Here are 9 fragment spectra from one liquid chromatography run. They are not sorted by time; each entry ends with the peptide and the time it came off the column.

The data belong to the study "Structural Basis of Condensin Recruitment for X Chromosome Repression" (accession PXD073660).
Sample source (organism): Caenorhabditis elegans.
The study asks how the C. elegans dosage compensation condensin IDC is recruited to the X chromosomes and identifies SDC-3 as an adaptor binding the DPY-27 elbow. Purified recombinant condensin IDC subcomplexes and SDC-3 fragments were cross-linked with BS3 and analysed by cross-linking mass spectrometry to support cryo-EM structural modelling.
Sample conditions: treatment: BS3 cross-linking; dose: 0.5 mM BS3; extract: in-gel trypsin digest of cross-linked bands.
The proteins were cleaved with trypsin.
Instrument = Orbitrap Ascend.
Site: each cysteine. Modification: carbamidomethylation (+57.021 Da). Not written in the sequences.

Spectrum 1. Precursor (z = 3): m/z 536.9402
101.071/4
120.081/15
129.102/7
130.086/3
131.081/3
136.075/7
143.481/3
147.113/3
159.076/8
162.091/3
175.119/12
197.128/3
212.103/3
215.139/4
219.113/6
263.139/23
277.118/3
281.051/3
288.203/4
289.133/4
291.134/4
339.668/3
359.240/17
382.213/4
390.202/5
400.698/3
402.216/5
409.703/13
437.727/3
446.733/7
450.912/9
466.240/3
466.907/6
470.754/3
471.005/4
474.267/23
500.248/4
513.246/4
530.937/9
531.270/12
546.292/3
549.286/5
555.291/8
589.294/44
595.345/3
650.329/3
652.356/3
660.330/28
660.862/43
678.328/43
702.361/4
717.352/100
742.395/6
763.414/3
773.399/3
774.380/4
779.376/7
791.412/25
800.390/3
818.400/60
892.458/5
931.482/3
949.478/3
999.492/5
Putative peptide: CKLFEITGADDAIR
ID confidence: very strong
Next best: -
Peaks accounted for: y1 175.119, y2 288.203, y3 359.240, y4 474.267, y5 589.294, y6 660.330, y7 717.352, y8 818.400, y8²⁺ 409.703, y9 931.482, b2 289.133, b3 402.216, b4 549.286, b5 678.328, b5²⁺ 339.668, b6 791.412, b7 892.458, b7²⁺ 446.733, b8 949.478, y8-H2O 800.390, y8-H2O²⁺ 400.698, b6-H2O 773.399, b6-NH3 774.380, b7-H2O²⁺ 437.727, a5 650.329, a6 763.414, precursor-H2O³⁺ 530.937, precursor-NH3³⁺ 531.270, TG-CO internal 131.081, TG internal 159.076, IT-H2O internal 197.128, IT internal 215.139, FE internal 277.118, LFE internal 390.202, imm F 120.081
Recorded at 46.2 min

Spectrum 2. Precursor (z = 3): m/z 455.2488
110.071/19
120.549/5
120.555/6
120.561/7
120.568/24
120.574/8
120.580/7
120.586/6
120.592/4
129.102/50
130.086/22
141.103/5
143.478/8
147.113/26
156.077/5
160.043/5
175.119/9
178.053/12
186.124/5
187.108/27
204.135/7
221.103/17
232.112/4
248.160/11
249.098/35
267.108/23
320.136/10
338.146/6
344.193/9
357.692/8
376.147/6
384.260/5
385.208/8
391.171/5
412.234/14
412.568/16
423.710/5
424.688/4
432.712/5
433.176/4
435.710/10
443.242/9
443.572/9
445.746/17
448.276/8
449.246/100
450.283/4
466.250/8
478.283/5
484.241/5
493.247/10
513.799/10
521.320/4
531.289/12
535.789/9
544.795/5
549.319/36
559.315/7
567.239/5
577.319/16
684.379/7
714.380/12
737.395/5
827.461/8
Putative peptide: EHAAKLHESITK
ID confidence: very strong
Next best: -
Peaks accounted for: y1 147.113, y2 248.160, y4 448.276, y5 577.319, y6 714.380, y6²⁺ 357.692, y7 827.461, y8²⁺ 478.283, y9²⁺ 513.799, y10²⁺ 549.319, y11³⁺ 412.234, b2 267.108, b3 338.146, y1-H2O 129.102, y1-NH3 130.086, b2-H2O 249.098, b3-H2O 320.136, b4-H2O 391.171, b7-H2O²⁺ 385.208, b9-H2O²⁺ 493.247, precursor-H2O³⁺ 449.246, AAKL internal 384.260, AKLH internal 450.283, imm H 110.071, y11³⁺ isotope 412.568
Recorded at 14.0 min

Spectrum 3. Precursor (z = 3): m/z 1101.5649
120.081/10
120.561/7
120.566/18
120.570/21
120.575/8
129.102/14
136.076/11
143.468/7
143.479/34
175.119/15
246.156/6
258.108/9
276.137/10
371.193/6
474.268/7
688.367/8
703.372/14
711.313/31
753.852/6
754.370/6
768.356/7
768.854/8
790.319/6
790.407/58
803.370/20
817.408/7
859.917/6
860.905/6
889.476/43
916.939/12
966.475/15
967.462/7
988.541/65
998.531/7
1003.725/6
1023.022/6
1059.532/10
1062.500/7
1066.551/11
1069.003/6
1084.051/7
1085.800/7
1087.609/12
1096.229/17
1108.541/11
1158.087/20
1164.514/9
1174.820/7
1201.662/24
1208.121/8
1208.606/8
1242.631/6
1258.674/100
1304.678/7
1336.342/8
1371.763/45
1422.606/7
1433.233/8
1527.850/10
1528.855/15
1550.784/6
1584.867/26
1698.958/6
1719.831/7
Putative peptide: M(+15.99)KPGCEQFAVAADIALGGVLGNVVVSTQDIAR
ID confidence: very strong
Next best: -
Peaks accounted for: y1 175.119, y2 246.156, y4 474.268, y6 703.372, y7 790.407, y8 889.476, y9 988.541, y10 1087.609, y11 1201.662, y12 1258.674, y13 1371.763, y15 1527.850, y16 1584.867, b2 276.137, b10 1164.514, b13²⁺ 711.313, b15²⁺ 803.370, b16²⁺ 859.917, b18²⁺ 916.939, b19²⁺ 966.475, b20²⁺ 1023.022, b22²⁺ 1108.541, b23²⁺ 1158.087, EQ internal 258.108, AADI internal 371.193, imm F 120.081, y15 isotope 1528.855
Recorded at 68.8 min

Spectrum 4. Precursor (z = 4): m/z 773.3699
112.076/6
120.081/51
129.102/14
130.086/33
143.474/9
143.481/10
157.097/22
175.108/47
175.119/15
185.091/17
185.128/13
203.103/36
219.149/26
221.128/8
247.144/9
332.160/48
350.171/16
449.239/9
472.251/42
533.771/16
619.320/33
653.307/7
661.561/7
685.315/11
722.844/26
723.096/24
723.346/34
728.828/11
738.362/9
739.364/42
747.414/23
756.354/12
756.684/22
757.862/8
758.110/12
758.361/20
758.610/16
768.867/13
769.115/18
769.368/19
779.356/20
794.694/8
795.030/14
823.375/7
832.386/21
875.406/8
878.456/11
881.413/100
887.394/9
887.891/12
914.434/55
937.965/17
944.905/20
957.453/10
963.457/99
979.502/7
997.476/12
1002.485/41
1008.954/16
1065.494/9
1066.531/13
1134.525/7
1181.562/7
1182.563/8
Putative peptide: TTFVFLDHLKDTDTSGMDSTMKFPAER
ID confidence: very strong
Next best: -
Peaks accounted for: y1 175.119, y4 472.251, y5 619.320, y6 747.414, y7 878.456, y8 979.502, y9 1066.531, y9²⁺ 533.771, y10 1181.562, y12²⁺ 685.315, y13²⁺ 728.828, y14²⁺ 779.356, y16²⁺ 887.394, y17²⁺ 944.905, y18²⁺ 1008.954, y19²⁺ 1065.494, y20³⁺ 756.354, y21³⁺ 794.694, y22³⁺ 832.386, y23³⁺ 881.413, y24³⁺ 914.434, y25³⁺ 963.457, y25⁴⁺ 722.844, b2 203.103, b3 350.171, b4 449.239, b2-H2O 185.091, b3-H2O 332.160, a2 175.108, precursor-H2O⁴⁺ 768.867, precursor-NH3⁴⁺ 769.115, FV-CO internal 219.149, FV internal 247.144, imm F 120.081, y25⁴⁺ isotope 723.096, y25⁴⁺ 2nd isotope 723.346, y20³⁺ isotope 756.684, precursor-NH3⁴⁺ isotope 769.368, y21³⁺ isotope 795.030, y16²⁺ isotope 887.891, y10 isotope 1182.563
Recorded at 57.8 min

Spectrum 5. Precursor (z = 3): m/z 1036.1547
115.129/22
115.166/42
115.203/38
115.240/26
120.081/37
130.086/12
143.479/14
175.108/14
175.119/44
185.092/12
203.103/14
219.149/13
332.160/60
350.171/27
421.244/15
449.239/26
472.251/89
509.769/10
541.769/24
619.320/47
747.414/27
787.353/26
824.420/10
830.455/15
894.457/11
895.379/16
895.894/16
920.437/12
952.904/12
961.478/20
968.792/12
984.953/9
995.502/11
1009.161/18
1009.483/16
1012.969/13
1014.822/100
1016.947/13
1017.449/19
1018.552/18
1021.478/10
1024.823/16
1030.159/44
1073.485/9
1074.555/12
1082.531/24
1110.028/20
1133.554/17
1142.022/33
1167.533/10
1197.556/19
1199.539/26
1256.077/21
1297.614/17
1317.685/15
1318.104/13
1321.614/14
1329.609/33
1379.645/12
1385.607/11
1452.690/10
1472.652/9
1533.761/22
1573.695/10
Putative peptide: TTFVFLDHLKDTDTSGMDSTM(+15.99)KFPAER
ID confidence: very strong
Next best: -
Peaks accounted for: y1 175.119, y4 472.251, y5 619.320, y6 747.414, y7 894.457, y8 995.502, y9 1082.531, y9²⁺ 541.769, y10 1197.556, y12 1385.607, y13 1472.652, y14 1573.695, y14²⁺ 787.353, y17²⁺ 952.904, y18²⁺ 1016.947, y19²⁺ 1073.485, y20²⁺ 1142.022, y21²⁺ 1199.539, y22²⁺ 1256.077, y23²⁺ 1329.609, y25²⁺ 1452.690, y25³⁺ 968.792, b2 203.103, b3 350.171, b4 449.239, b7 824.420, b8 961.478, b9 1074.555, b11 1317.685, b13 1533.761, b18²⁺ 1012.969, b23²⁺ 1318.104, y7-CH4SO 830.455, y9-CH4SO²⁺ 509.769, y10-CH4SO 1133.554, y12-CH4SO 1321.614, y18-CH4SO²⁺ 984.953, y20-CH4SO²⁺ 1110.028, y21-CH4SO²⁺ 1167.533, y23-CH4SO²⁺ 1297.614, b2-H2O 185.092, b3-H2O 332.160, a2 175.108, a4 421.244, precursor-CH4SO³⁺ 1014.822, precursor-H2O³⁺ 1030.159, imm F 120.081, y18²⁺ isotope 1017.449
Recorded at 55.6 min

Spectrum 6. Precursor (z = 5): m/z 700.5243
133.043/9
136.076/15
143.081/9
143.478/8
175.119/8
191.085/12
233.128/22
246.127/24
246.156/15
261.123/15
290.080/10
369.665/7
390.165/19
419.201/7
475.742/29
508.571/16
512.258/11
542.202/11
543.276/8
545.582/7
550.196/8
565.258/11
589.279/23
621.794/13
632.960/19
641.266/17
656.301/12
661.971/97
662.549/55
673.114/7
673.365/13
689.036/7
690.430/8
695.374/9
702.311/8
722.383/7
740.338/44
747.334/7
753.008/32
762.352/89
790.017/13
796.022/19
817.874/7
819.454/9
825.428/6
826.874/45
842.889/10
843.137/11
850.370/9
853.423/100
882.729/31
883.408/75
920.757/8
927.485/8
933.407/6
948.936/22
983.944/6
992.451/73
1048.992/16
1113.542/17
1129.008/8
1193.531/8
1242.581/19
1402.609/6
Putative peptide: MTDGHVVLPYECISMIEPHREAYEEHEAR
ID confidence: very strong
Next best: -
Peaks accounted for: y1 175.119, y2 246.156, y4 512.258, y7 933.407, y12²⁺ 762.352, y12³⁺ 508.571, y13²⁺ 826.874, y14²⁺ 883.408, y14³⁺ 589.279, y15²⁺ 948.936, y15³⁺ 632.960, y16²⁺ 992.451, y16³⁺ 661.971, y17²⁺ 1048.992, y18²⁺ 1129.008, y18³⁺ 753.008, y19²⁺ 1193.531, y19³⁺ 796.022, y20³⁺ 850.370, y21³⁺ 882.729, b5 542.202, b6 641.266, b7 740.338, b8 853.423, b9²⁺ 475.742, b10 1113.542, b11 1242.581, b11²⁺ 621.794, b12 1402.609, y13-H2O²⁺ 817.874, y16-NH3²⁺ 983.944, a8 825.428, PY-CO internal 233.128, PY internal 261.123, EC internal 290.080, PYE internal 390.165, PYEC internal 550.196, imm C(cam) 133.043, imm Y 136.076
Recorded at 54.0 min

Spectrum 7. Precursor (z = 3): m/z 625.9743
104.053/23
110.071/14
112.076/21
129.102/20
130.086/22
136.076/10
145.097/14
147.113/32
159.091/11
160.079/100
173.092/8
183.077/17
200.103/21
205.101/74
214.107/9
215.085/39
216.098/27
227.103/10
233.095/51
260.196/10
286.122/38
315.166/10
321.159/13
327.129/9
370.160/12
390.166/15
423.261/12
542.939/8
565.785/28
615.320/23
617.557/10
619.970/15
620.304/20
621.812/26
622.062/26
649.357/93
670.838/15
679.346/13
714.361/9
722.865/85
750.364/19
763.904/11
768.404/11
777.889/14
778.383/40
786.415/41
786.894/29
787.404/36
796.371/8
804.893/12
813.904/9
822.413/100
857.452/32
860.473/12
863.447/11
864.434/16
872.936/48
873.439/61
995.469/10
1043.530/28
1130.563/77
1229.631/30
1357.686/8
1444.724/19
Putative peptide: MTAQSQVSWAHPEYIK
ID confidence: very strong
Next best: -
Peaks accounted for: y1 147.113, y2 260.196, y3 423.261, y5 649.357, y6 786.415, y7 857.452, y8 1043.530, y9 1130.563, y9²⁺ 565.785, y10 1229.631, y10²⁺ 615.320, y11 1357.686, y11²⁺ 679.346, y12 1444.724, y12²⁺ 722.865, y13²⁺ 786.894, y14²⁺ 822.413, y15²⁺ 872.936, b2 233.095, y1-H2O 129.102, y1-NH3 130.086, y6-H2O 768.404, y11-NH3²⁺ 670.838, y13-H2O²⁺ 777.889, y13-NH3²⁺ 778.383, y14-NH3²⁺ 813.904, b2-H2O 215.085, b3-H2O 286.122, a2 205.101, precursor-H2O³⁺ 619.970, precursor-NH3³⁺ 620.304, TA-CO internal 145.097, TA internal 173.092, AQ internal 200.103, QS internal 216.098, PE internal 227.103, SQV internal 315.166, PEY internal 390.166, imm M 104.053, imm H 110.071, imm Y 136.076, imm W 159.091, y15²⁺ isotope 873.439
Recorded at 40.6 min

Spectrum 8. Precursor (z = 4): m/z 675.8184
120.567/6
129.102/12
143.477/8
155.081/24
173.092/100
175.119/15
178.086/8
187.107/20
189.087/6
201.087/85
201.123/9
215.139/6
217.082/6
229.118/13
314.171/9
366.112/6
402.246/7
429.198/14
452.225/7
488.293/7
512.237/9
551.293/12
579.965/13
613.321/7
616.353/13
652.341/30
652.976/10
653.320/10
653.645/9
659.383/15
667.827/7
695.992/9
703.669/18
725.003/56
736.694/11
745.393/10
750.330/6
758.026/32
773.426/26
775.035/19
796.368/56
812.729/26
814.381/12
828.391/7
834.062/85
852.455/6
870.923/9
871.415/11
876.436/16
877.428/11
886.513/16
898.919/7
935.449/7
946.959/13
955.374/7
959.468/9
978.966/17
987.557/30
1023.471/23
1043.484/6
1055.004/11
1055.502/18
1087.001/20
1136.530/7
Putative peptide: AELDVSESELKDM(+15.99)TIM(+15.99)MEQGQKR
ID confidence: strong
Next best: -
Peaks accounted for: y1 175.119, y4 488.293, y5 616.353, y6 745.393, y7 876.436, y8 1023.471, y8²⁺ 512.237, y12²⁺ 750.330, y13²⁺ 814.381, y14²⁺ 870.923, y15²⁺ 935.449, y16²⁺ 978.966, y16³⁺ 652.976, y17²⁺ 1043.484, y17³⁺ 695.992, y18²⁺ 1087.001, y18³⁺ 725.003, y19²⁺ 1136.530, y19³⁺ 758.026, y20³⁺ 796.368, y21³⁺ 834.062, b2 201.087, b3 314.171, b4 429.198, y8-CH4SO 959.468, y16-CH4SO²⁺ 946.959, y18-CH4SO²⁺ 1055.004, a2 173.092, VS internal 187.107, SE-CO internal 189.087, LD-CO internal 201.123, TI internal 215.139, SE internal 217.082, LD internal 229.118, y18-CH4SO²⁺ isotope 1055.502
Recorded at 46.4 min

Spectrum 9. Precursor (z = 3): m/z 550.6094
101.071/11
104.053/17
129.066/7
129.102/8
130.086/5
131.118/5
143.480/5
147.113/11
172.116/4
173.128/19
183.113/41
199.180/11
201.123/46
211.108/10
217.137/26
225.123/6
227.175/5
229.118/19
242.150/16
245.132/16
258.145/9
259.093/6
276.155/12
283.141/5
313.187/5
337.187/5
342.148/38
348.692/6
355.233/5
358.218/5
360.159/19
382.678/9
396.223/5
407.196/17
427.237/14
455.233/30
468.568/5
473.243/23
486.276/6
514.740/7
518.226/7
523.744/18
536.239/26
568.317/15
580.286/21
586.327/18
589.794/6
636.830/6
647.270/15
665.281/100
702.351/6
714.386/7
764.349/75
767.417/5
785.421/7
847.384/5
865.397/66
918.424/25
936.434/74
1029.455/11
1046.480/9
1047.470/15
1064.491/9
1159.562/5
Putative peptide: EVMLLQATVEEMEK
ID confidence: very strong
Next best: -
Peaks accounted for: y1 147.113, y2 276.155, y3 407.196, y4 536.239, y5 665.281, y6 764.349, y6²⁺ 382.678, y7 865.397, y8 936.434, y9 1064.491, b2 229.118, b3 360.159, b4 473.243, b5 586.327, b6 714.386, b7 785.421, y1-H2O 129.102, y1-NH3 130.086, y2-H2O 258.145, y4-H2O 518.226, y5-H2O 647.270, y7-H2O 847.384, y8-H2O 918.424, y9-H2O 1046.480, y9-NH3 1047.470, y9-H2O²⁺ 523.744, y10-H2O 1159.562, y10-H2O²⁺ 580.286, y11-H2O²⁺ 636.830, y12-H2O²⁺ 702.351, b2-H2O 211.108, b3-H2O 342.148, b4-H2O 455.233, b5-H2O 568.317, b7-H2O 767.417, a2 201.123, LL-CO internal 199.180, ML-CO internal 217.137, LL internal 227.175, LQ internal 242.150, ML internal 245.132, EE internal 259.093, LQA internal 313.187, LLQ internal 355.233, MLL internal 358.218, MLLQ internal 486.276, imm Q 101.071, imm M 104.053
Recorded at 58.6 min